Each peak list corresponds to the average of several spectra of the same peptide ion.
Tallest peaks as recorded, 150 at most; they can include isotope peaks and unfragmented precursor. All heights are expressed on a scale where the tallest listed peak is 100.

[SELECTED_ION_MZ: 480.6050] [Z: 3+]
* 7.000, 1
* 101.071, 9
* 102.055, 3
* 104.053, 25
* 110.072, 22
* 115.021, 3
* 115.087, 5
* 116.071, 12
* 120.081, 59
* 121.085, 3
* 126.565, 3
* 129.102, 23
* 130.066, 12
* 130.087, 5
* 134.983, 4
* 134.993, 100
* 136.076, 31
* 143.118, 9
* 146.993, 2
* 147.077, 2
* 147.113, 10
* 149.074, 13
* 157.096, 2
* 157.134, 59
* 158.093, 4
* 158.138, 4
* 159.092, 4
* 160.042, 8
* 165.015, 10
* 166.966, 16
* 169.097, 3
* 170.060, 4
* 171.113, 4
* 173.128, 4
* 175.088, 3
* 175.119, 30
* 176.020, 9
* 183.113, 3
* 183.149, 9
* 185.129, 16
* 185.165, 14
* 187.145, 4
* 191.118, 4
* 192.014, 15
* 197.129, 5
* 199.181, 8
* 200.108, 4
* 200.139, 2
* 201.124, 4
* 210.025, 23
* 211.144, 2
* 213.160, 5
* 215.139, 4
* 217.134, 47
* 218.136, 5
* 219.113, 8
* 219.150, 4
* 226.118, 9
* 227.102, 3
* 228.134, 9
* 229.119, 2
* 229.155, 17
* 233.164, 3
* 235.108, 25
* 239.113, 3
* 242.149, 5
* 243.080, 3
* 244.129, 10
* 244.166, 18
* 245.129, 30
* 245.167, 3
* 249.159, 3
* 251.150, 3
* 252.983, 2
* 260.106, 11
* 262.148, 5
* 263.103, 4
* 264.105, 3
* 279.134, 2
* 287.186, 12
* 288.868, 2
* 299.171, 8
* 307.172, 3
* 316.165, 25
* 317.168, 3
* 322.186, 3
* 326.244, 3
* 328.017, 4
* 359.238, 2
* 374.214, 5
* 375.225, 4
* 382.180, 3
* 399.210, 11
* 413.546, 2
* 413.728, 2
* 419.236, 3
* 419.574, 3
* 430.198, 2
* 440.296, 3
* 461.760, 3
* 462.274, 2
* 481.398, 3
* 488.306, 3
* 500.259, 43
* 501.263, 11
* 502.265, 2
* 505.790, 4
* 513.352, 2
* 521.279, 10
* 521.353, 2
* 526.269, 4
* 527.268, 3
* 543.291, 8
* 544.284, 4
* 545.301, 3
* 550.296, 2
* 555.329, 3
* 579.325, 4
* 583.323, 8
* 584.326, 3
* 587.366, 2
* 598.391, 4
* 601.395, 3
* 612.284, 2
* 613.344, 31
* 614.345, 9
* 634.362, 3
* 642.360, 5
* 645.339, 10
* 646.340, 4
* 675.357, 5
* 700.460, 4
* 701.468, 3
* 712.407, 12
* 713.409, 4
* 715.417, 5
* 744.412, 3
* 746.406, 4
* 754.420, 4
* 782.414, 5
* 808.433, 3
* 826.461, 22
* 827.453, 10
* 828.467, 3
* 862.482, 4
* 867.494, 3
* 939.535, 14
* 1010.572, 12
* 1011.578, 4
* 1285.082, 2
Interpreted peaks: y1+ 175.12 | y2+ 262.15 | y3+ 399.21 | y3++ 200.11 | y4+ 500.26 | y5+ 613.34 | y5++ 307.17 | y6+ 712.41 | y7+ 826.46 | y7++ 413.73 | y8+ 939.54 | y9+ 1010.57 | y9++ 505.79 | y11+++ 419.24 | b2+ 185.13 | b8+ 827.45 | y1-NH3+ 158.09 | y3-NH3+ 382.18 | y7-H2O+ 808.43 | y8-NH3++ 461.76 | a2+ 157.13 | internal-AIN 299.17 | internal-PF[Deamidated]AIN 544.28 | Imm-H 110.07 | Imm-F 120.08 | Imm-F 13C 121.09 | a2+ 13C 158.14 | y11+++ 13C 419.57 | y4+ 13C 501.26 | y4+ 13C2 502.27 | y5+ 13C 614.35 | y6+ 13C 713.41 | b8+ 13C 828.47 | y9+ 13C 1011.58
Proposed sequence: ALPF[Deamidated]AINVLTHSR
Match probability: 0.99
Backbone bonds with an ion: 10 of 12
Organism: Escherichia coli
Residues whose order the peaks leave open: A1-L2, P3-F4

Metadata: Derived from Escherichia coli. Fragment ions were generated by HCD.